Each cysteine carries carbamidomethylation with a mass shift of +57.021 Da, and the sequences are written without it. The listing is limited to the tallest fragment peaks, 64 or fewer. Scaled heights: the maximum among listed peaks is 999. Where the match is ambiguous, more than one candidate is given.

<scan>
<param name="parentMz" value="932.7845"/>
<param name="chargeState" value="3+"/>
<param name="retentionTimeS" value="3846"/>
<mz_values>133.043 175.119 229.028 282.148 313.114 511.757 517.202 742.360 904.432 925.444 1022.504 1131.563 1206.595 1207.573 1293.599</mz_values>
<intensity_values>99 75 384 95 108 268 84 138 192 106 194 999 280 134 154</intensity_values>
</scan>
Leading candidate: SSCSLPPSLTTSTLASPSPPSSGHSTPR - 60%; alternatively other - 40%
What each peak is:
- 1131.563: y23++
- 1206.595: y12+
- 511.757: y10++
- 1022.504: y10+
- 1293.599: y13+
- 925.444: y9+
- 133.043: imm. C(cam)
- 517.202: b5-H2O+
- 175.119: y1+

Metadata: Organism of origin: Homo sapiens. The sample: material: frontal cortex; clinical group: Alzheimer's disease. Digestion enzyme: trypsin. Fragmentation was carried out by HCD, with Orbitrap Eclipse as the instrument.